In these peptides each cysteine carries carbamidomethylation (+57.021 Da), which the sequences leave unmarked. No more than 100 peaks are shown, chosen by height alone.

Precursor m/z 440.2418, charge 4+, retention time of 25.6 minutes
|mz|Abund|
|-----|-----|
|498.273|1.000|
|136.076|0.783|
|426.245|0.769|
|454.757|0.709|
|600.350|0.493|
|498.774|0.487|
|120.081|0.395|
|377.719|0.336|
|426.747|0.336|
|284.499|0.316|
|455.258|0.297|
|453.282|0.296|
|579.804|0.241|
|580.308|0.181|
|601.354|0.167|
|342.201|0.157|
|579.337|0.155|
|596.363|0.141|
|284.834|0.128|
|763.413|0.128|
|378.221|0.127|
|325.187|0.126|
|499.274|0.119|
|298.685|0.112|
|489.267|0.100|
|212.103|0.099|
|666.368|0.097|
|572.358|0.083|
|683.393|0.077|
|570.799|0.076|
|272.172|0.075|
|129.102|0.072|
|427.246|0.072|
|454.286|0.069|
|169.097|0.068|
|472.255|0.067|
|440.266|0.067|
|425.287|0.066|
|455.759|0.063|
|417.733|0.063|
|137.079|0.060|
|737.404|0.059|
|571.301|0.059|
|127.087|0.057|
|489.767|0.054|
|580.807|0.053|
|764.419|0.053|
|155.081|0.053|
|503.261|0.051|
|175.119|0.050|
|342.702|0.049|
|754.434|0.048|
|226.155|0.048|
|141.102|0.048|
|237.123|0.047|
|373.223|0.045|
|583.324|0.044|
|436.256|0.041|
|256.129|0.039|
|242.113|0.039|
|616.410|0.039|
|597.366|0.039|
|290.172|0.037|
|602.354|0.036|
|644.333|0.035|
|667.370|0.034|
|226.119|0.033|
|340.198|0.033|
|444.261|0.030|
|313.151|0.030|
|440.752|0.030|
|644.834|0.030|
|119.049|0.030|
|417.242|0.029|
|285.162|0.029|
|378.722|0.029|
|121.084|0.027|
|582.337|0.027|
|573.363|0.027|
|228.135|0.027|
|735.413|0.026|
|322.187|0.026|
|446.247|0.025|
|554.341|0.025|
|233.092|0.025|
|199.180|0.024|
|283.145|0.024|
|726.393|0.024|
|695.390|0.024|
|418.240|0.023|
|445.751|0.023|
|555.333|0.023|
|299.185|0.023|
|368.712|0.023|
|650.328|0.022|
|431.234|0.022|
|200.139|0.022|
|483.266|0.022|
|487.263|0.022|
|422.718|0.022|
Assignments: 120.081 -> immonium F, 121.084 -> immonium F+i, 127.087 -> int(GP-CO), 136.076 -> immonium Y, 137.079 -> immonium Y+i, 141.102 -> int(PA-CO), 155.081 -> int(GP), 169.097 -> int(PA), 175.119 -> y1, 200.139 -> int(NI-CO), 212.103 -> int(PN), 226.119 -> int(GPA), 226.155 -> b2, 228.135 -> int(NI), 242.113 -> int(SGP), 256.129 -> int(PAS), 272.172 -> y2, 284.499 -> y8(3+), 284.834 -> y8(3+)+i, 290.172 -> y5-NH3(2+), 298.685 -> y5(2+), 299.185 -> y5(2+)+i, 313.151 -> int(SGPA), 322.187 -> b3-H2O, 325.187 -> int(PNI), 340.198 -> b3, 342.201 -> y6(2+), 342.702 -> y6(2+)+i, 368.712 -> y7-H2O(2+), 377.719 -> y7(2+), 378.221 -> y7(2+)+i, 378.722 -> y7(2+)+2i, 417.242 -> y8-H2O(2+), 417.733 -> y8-NH3(2+), 425.287 -> a4, 426.245 -> y8(2+), 426.747 -> y8(2+)+i, 427.246 -> y8(2+)+2i, 436.256 -> b4-NH3, 445.751 -> y9-H2O(2+), 446.247 -> y9-NH3(2+), 453.282 -> b4, 454.286 -> b4+i, 454.757 -> y9(2+), 455.258 -> y9(2+)+i, 455.759 -> y9(2+)+2i, 472.255 -> int(PNIF), 489.267 -> y10-H2O(2+), 489.767 -> y10-H2O(2+)+i, 498.273 -> y10(2+), 498.774 -> y10(2+)+i, 499.274 -> y10(2+)+2i, 570.799 -> y11-H2O(2+), 571.301 -> y11-H2O(2+)+i, 572.358 -> a5, 573.363 -> a5+i, 579.337 -> y5-NH3, 579.804 -> y11(2+), 580.308 -> y11(2+)+i, 580.807 -> y11(2+)+2i, 582.337 -> b5-H2O, 583.324 -> b5-NH3, 596.363 -> y5, 597.366 -> y5+i, 600.350 -> b5, 601.354 -> b5+i, 602.354 -> b5+2i, 644.333 -> y12-H2O(2+), 644.834 -> y12-H2O(2+)+i, 666.368 -> y6-NH3, 667.370 -> y6-NH3+i, 683.393 -> y6, 737.404 -> y7-NH3, 754.434 -> y7, 763.413 -> b6, 764.419 -> b6+i
Possible peptides:
1. KPNIFYSGPASPARPR - confident
PTMs: none
Elemental formula: C80H124N24O21
Bonds covered: 12 of 15
Measured neutral mass: 1756.938 Da
Stretches of unproven order: K1-P2, P12-R14

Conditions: Conditions of this sample: run type: standard. The spectra were recorded with HCD fragmentation. No biological sample was used; the peptides were synthesised.